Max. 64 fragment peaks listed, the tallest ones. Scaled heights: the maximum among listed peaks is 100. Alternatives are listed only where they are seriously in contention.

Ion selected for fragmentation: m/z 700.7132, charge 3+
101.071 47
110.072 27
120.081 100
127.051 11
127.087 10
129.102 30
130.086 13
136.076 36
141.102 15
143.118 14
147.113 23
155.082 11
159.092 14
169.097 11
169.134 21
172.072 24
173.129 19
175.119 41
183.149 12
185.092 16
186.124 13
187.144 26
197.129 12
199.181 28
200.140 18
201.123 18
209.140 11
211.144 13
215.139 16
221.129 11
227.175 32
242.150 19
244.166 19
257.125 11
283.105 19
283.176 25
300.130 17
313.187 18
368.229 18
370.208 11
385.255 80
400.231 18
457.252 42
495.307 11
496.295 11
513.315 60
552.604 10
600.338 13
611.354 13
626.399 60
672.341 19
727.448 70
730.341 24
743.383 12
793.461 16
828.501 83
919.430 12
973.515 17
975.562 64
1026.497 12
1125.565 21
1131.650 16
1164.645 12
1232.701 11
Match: GNQQSPK[Carbamidomethyl]ATGVFTTLQPLR (prob. 70%)
Fragment assignments: 175.119 y1, 385.255 y3, 513.315 y4, 626.399 y5, 727.448 y6, 828.501 y7, 975.562 y8, 1131.650 y10, 1232.701 y11, 793.461 y14++, 172.072 b2, 300.130 b3, 1026.497 b10, 1125.565 b11, 368.229 y3-NH3, 495.307 y4-H2O, 283.105 b3-NH3, 183.149 int PL-CO, 185.092 int SP, 187.144 int TL-CO, 197.129 int TL-H2O, 211.144 int PL, 215.139 int TL, 242.150 int LQ, 257.125 int QQ, 283.176 int PK[Carbamidomethyl], 370.208 int SPK[Carbamidomethyl], 611.354 int PK[Carbamidomethyl]ATGV, 101.071 Q immonium, 120.081 F immonium

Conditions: The study's record names Homo sapiens and Mus musculus. Recorded for this sample: strain: 4T1 (breast cancer cell line); material: exosomes from cell culture supernatant; extract: sequential ultracentrifugation, tryptic digest. Enzymatic digestion was performed using trypsin. Acquired with HCD fragmentation.